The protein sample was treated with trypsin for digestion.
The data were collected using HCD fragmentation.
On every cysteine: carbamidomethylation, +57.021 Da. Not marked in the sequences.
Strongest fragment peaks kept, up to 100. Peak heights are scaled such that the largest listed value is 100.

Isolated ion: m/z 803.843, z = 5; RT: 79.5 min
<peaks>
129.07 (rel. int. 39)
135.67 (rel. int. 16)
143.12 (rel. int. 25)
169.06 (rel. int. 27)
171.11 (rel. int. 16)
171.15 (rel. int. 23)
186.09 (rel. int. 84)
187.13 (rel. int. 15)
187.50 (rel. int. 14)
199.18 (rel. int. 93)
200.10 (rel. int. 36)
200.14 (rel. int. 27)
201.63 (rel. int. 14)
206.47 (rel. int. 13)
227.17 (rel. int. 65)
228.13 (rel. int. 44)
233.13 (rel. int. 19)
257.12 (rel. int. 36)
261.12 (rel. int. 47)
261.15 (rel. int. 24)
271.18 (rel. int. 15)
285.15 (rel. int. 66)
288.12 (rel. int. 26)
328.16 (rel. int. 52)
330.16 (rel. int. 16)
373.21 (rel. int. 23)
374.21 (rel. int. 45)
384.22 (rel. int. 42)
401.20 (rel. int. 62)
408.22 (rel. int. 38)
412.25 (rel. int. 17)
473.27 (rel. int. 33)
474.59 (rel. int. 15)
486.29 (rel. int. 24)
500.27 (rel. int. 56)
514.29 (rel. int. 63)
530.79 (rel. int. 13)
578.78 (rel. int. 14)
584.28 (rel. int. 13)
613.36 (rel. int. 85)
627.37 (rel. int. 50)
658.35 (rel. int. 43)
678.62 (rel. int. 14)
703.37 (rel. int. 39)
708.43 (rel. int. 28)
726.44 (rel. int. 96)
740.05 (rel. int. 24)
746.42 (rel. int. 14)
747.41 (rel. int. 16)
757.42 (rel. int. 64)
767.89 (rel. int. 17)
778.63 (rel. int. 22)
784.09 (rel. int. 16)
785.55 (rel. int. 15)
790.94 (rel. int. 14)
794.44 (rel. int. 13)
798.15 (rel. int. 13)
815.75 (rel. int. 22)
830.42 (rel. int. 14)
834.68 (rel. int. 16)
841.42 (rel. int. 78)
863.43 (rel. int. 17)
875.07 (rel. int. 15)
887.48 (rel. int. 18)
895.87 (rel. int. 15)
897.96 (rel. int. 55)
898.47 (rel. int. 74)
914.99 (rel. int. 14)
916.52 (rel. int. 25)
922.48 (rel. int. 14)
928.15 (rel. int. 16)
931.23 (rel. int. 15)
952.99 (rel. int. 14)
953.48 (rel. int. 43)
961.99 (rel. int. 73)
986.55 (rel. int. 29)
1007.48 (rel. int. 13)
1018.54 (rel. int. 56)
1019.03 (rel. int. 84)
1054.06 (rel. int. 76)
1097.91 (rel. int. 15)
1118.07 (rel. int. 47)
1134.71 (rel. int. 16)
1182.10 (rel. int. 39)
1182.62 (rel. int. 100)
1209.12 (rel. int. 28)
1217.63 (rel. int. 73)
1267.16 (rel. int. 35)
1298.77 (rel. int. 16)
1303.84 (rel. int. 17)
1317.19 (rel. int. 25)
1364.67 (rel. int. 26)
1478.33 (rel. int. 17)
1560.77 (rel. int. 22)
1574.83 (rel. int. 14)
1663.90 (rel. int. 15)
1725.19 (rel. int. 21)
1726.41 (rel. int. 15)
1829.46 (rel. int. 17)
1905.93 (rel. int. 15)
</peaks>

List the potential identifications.
ILTDALVPYLVGQVVAGAQALQLFESHAGHLGPQLFNK
Match probability: 99%

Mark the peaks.
mz,ion
261.15,y2
408.22,y3
746.42,y6
916.52,y8
703.37,y13^2
767.89,y14^2
841.42,y15^2
897.96,y16^2
961.99,y17^2
1018.54,y18^2
1054.06,y19^2
1118.07,y20^2
1182.10,y22^2
1217.63,y23^2
1267.16,y24^2
227.17,b2
514.29,b5
627.37,b6
726.44,b7
986.55,b9
1905.93,y17-NH3
952.99,y17-H2O^2
953.48,y17-NH3^2
1209.12,y23-NH3^2
708.43,b7-H2O
199.18,a2
486.29,a5
200.10,internal AGA
228.13,internal VAG
257.12,internal GAQ
285.15,internal VGQ
288.12,internal TDA
328.16,internal AGAQ
330.16,internal LTD
374.21,internal PYL
384.22,internal VGQV
401.20,internal LTDA
473.27,internal LVPY
658.35,internal PYLVGQ
898.47,y16^2 isotope
1019.03,y18^2 isotope

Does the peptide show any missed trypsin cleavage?
No.

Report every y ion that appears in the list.
y2, y3, y6, y8, y13, y14, y15, y16, y17, y18, y19, y20, y22, y23 and y24.